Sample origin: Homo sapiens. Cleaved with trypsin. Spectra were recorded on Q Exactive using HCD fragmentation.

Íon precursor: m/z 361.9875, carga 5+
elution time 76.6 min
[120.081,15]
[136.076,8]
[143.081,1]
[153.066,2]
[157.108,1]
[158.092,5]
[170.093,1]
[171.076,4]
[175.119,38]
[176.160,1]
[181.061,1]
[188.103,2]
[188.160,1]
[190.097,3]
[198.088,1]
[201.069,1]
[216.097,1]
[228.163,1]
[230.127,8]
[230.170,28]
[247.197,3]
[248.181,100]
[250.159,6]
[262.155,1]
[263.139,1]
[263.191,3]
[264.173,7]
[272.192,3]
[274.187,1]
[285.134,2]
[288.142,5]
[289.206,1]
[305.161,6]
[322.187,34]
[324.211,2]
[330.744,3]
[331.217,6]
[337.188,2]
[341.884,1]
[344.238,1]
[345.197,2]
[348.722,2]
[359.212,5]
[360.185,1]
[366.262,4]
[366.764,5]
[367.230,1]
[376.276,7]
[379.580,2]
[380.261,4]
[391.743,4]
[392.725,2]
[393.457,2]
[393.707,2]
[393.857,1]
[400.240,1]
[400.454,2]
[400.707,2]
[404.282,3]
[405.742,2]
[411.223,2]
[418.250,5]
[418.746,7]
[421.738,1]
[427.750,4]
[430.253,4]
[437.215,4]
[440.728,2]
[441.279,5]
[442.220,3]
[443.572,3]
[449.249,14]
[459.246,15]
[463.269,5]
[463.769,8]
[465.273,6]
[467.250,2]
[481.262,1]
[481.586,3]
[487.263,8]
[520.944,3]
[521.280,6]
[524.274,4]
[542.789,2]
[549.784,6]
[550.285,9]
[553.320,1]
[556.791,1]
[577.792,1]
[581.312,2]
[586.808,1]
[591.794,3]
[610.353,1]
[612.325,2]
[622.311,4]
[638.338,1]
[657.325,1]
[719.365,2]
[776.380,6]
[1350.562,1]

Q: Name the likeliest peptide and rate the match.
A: [+229.1629]-MNTNPSRGPYHFR
Estimated confidence: 0.99
Lower-ranked matches: none close

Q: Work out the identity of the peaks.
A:
mz,ion
175.119,y1 +R
322.187,y2 +F
459.246,y3 +H
230.127,y3 2+
622.311,y4 +Y
719.365,y5 +P
360.185,y5 2+
776.380,y6 +G
157.108,y1-H2O
158.092,y1-NH3
305.161,y2-NH3
442.220,y3-NH3
549.784,y9-H2O 2+
657.325,y11-H2O 2+
120.081,imm. F
136.076,imm. Y
230.170,whole tag

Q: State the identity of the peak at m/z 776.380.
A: For m/z 776.380, the assignment is y6: the last 6 residues (GPYHFR), charge 1+.

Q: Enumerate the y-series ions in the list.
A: y1, y2, y3, y4, y5 and y6.

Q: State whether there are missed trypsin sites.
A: Yes; the enzyme missed 1, after R7.

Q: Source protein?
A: Large ribosomal subunit protein uL13 (RPL13A, P40429), residues 62 to 74.